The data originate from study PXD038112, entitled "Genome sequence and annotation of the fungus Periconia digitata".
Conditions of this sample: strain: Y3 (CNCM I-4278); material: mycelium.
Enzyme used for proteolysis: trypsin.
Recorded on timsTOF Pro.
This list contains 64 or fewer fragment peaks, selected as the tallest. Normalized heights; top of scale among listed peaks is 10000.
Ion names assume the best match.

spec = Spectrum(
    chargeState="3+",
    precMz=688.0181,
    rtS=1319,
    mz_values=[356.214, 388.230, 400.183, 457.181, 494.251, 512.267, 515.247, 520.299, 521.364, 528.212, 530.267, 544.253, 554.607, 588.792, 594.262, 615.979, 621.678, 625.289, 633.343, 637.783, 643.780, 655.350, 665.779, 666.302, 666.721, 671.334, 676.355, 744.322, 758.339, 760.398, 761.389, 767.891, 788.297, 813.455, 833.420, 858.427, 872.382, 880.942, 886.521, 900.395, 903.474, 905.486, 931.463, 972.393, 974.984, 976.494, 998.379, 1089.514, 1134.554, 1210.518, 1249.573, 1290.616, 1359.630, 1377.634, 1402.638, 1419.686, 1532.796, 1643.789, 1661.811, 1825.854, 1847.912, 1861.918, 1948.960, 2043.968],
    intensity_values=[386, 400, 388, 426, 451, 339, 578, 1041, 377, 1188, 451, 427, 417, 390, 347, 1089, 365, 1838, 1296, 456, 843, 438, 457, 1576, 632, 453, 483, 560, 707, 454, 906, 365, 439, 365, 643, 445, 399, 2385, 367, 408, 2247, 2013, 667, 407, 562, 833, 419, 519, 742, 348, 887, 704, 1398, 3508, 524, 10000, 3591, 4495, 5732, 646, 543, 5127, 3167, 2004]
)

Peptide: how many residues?
19 residues.

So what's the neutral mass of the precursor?
Result 2061.032 Da; calc: (m/z − 1.00728) × 3.

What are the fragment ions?
520.299: y4 | 905.486: y8 | 1134.554: y10 | 1249.573: y11 | 625.289: y11++ | 1419.686: y13 | 1661.811: y15 | 880.942: y16++ | 1861.918: y17 | 931.463: y17++ | 1948.960: y18 | 974.984: y18++ | 813.455: b8 | 1402.638: y13-NH3 | 1643.789: y15-H2O | 512.267: b5-H2O

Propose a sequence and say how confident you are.
#1 LSTVELGLDNDSANIHHVK [99%]